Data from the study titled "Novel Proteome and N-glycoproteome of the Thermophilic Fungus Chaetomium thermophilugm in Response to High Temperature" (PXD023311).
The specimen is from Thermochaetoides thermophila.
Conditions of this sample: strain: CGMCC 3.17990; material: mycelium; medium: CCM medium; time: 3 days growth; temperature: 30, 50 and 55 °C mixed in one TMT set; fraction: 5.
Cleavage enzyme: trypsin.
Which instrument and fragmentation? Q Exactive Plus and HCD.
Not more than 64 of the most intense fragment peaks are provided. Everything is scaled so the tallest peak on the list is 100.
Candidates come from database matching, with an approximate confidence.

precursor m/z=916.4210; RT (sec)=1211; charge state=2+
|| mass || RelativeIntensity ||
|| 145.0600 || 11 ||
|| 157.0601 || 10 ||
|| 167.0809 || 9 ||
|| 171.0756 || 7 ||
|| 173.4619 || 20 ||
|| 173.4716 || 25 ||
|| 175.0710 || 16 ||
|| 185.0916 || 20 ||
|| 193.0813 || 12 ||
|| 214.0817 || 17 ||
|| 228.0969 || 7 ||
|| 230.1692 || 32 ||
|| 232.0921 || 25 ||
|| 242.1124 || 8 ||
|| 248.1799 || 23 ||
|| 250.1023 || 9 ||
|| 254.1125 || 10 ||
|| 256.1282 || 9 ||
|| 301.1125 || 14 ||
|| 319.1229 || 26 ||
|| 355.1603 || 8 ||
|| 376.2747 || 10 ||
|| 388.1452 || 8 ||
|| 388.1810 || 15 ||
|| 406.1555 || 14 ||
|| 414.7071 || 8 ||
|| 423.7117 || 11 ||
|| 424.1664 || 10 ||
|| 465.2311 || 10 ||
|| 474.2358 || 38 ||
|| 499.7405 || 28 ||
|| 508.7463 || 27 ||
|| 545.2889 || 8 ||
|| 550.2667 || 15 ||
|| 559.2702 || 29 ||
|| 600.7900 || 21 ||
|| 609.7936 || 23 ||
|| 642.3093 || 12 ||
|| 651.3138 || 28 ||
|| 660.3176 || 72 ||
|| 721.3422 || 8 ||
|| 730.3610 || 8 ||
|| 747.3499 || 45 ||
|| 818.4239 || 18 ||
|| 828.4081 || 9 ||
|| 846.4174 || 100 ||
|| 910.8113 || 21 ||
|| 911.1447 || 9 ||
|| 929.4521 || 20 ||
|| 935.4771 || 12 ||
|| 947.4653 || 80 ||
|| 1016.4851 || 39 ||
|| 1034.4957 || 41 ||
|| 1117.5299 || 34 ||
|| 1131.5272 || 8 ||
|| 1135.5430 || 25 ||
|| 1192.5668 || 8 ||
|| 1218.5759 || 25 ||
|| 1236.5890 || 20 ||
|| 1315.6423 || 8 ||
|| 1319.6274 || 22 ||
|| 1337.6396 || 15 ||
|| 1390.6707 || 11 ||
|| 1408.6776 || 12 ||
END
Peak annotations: 193.0813 (y2 +SS) | 250.1023 (y3 +G) | 424.1664 (y5 +SS) | 545.2889 (b2 +(tmt)-WE) | 660.3176 (b3 +D) | 747.3499 (b4 +S) | 846.4174 (b5 +V) | 947.4653 (b6 +T) | 1034.4957 (b7 +S) | 1135.5430 (b8 +T) | 1236.5890 (b9 +T) | 1337.6396 (b10 +T) | 1408.6776 (b11 +A) | 175.0710 (y2-H2O) | 232.0921 (y3-H2O) | 319.1229 (y4-H2O) | 406.1555 (y5-H2O) | 642.3093 (b3-H2O) | 828.4081 (b5-H2O) | 929.4521 (b6-H2O) | 1016.4851 (b7-H2O) | 1117.5299 (b8-H2O) | 1218.5759 (b9-H2O) | 1319.6274 (b10-H2O) | 1390.6707 (b11-H2O) | 818.4239 (a5) | 145.0600 (int SG) | 230.1692 (tag ion)
Ranking:
  (tmt)-WEDSVTSTTTASSGSS 99%
PTMs: a TMT 6/10/11-plex tag on the N-terminus | Monoisotopic mass: 1830.8322 Da | Error: -2.6 ppm | Cleavages seen: 12 of 15 | Protein match: Histone transcription regulator 3 homolog (CTHT_0035880, G0S723) | Location: 2220-2235 | Precursor neutral mass: 1830.827 Da